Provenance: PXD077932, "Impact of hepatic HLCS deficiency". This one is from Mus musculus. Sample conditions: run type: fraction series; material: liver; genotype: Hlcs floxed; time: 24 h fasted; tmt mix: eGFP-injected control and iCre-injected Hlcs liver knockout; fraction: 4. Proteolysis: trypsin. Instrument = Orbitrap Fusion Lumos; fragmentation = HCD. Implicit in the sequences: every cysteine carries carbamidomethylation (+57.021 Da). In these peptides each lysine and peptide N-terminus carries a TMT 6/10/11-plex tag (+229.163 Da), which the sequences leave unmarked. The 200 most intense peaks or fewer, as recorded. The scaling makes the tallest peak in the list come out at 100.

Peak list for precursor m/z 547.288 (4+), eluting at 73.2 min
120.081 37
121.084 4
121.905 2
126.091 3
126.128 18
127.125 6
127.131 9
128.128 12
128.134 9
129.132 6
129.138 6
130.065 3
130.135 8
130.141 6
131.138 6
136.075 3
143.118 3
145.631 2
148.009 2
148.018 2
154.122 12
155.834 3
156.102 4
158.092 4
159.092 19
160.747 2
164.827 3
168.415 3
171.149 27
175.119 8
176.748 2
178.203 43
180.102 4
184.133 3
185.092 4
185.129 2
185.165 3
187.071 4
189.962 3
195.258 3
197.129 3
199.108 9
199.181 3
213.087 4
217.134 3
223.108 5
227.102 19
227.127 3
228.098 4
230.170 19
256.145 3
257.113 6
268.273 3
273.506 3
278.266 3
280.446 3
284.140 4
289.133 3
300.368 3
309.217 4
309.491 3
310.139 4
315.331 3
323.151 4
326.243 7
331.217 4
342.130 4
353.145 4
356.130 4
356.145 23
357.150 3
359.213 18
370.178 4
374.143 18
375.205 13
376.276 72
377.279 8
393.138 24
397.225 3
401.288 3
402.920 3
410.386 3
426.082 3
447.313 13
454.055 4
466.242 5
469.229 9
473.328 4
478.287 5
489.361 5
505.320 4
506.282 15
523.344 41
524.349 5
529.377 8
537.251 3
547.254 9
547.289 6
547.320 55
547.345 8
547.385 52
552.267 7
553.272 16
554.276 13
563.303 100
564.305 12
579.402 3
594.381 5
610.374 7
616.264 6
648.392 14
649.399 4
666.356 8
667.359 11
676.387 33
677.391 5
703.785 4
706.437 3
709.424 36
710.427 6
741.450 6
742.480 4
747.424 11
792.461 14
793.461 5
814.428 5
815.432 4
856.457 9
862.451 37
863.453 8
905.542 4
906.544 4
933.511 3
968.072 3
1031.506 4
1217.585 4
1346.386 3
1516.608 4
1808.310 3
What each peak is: y(1) +K 376.28 | y(2) +F 523.34 | y(3) +W 709.42 | y(4) +M[Oxidation] 856.46 | b(1) +E 359.21 | b(2) +F 506.28 | b(3) +G 563.30 | b(4) +I 676.39 | b(5) +A 747.42 | b(6) +D 862.45 | b(9) +PEE 1217.59 | y(4)-CH4SO 792.46 | y(5)-CH4SO 905.54 | a(1) 331.22 | a(2) 478.29 | a(4) 648.39 | precursor^4 547.29 | internal DP-CO 185.09 | internal IA 185.13 | internal AD 187.07 | internal PE-CO 199.11 | internal DP 213.09 | internal PE 227.10 | internal DPE 342.13 | internal PEE 356.15 | internal PEEI 469.23 | internal PEEIM[Oxidation] 616.26 | imm. F 120.08 | imm. W 159.09 | intact tag 230.17 | reporter 126.13 | reporter 127.13 | reporter 127.13 | reporter 128.13 | reporter 128.13 | reporter 129.13 | reporter 129.14 | reporter 130.14 | reporter 130.14 | reporter 131.14 | imm. F+i 121.08 | internal PEE+i 357.15 | y(1)+i 377.28 | y(2)+i 524.35 | b(3)+i 564.31 | a(4)+i 649.40 | b(4)+i 677.39 | y(3)+i 710.43 | y(4)-CH4SO+i 793.46 | b(6)+i 863.45 | y(5)-CH4SO+i 906.54
Best candidate: EFGIADPEEIM[Oxidation]WFK
Match confidence: confident
Modified residues: oxidation on M11
Molecular formula: C97[13C]8H154N18[15N]2O28S
Share of listed intensity explained: 55%
Cleavages seen: 11 of 13
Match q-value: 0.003
Observed mass: 2185.123 Da
Order not fixed by the main ion series: P7-E9